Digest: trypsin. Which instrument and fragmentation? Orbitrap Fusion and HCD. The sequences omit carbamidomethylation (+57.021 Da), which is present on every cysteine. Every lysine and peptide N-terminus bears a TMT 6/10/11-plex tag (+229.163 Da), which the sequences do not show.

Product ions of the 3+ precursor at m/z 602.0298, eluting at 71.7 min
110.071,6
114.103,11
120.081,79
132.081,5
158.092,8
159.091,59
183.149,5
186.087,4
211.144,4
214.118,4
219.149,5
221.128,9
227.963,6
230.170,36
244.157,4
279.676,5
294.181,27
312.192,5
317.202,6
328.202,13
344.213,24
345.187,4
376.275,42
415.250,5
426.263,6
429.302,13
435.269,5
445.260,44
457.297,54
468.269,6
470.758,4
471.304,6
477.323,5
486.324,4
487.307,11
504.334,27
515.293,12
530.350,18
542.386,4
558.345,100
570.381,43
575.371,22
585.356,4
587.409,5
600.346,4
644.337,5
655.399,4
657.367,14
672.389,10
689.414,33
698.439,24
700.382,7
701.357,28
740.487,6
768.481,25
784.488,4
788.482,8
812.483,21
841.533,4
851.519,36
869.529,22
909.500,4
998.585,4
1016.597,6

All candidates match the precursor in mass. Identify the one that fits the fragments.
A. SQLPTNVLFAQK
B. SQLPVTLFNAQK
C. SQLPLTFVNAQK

C, i.e. SQLPLTFVNAQK. The b and y ions that match come to 7 for A, 8 for B and 12 for C.

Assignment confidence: very strong, 99%
Peaks accounted for: 558.345 -> b3, 120.081 -> imm F, 445.260 -> b2, 376.275 -> y1, 230.170 -> cleaved tag, 851.519 -> b6-H2O, 689.414 -> y4, 504.334 -> y2, 294.181 -> PLT-H2O internal, 768.481 -> b5, 869.529 -> b6, 575.371 -> y3, 530.350 -> a3, 487.307 -> y2-NH3, 672.389 -> y4-NH3, 788.482 -> y5, 158.092 -> NA-CO internal, 1016.597 -> b7, 740.487 -> a5, 317.202 -> b1, 279.676 -> y3-NH3^2+, 183.149 -> LP-CO internal, 312.192 -> PLT internal, 998.585 -> b7-H2O, 841.533 -> a6, 655.399 -> b4, 244.157 -> y2-NH3^2+, 211.144 -> LP internal, 214.118 -> VN internal, 486.324 -> y2-H2O, 186.087 -> NA internal